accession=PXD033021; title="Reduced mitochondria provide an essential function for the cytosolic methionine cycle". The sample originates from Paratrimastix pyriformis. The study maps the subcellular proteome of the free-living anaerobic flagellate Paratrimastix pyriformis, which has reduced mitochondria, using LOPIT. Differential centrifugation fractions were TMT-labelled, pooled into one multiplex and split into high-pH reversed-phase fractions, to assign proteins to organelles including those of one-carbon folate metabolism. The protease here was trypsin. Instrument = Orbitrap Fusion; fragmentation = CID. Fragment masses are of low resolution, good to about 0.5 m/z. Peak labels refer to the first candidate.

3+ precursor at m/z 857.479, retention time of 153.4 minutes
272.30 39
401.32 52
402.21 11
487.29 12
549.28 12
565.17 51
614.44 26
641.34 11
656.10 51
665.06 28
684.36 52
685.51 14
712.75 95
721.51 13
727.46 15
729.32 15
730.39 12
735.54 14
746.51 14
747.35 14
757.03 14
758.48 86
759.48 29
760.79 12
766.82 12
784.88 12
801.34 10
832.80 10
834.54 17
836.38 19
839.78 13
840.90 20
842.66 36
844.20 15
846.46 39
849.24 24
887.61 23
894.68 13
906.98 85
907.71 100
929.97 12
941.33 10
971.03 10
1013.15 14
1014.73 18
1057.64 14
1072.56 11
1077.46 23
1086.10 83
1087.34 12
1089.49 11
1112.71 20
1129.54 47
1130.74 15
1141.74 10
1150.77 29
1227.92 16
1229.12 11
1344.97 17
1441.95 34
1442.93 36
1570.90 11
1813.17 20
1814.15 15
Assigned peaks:
y2 +PR	272.30
y3 +E	401.32
y6 +PLF	758.48
y7 +E	887.61
y9 +QN	1129.54
y12 +VTI	1442.93
b5	684.36
b7 +PI	894.68
b8 +Y	1057.64
b10 +AV	1227.92
b10++	614.44
b11++ +T	665.06
b12 +I	1441.95
b12++	721.51
b14++ +QN	842.66
b15 +E	1813.17
b15++	906.98
b18++ +PLF	1086.10
y9-NH3	1112.71
b11-H2O++	656.10
b12-H2O++	712.75
b9++ or y9++	565.17
y3 M+1	402.21
b5 M+1	685.51
y6 M+1	759.48
b10 M+1	1229.12
b15 M+1	1814.15
Possible sequences:
1) (+229.16)-ANVGLPIYAVTIQNEPLFEPR | very strong
PTMs: a TMT 6/10/11-plex tag on the N-terminus
Elemental formula: C116[13C]4H189N28[15N]O33
Theoretical neutral mass: 2569.4107 Da
Matched intensity: 61%
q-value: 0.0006
Measured neutral mass: 2569.415 Da
Specificity: one end was not made by the enzyme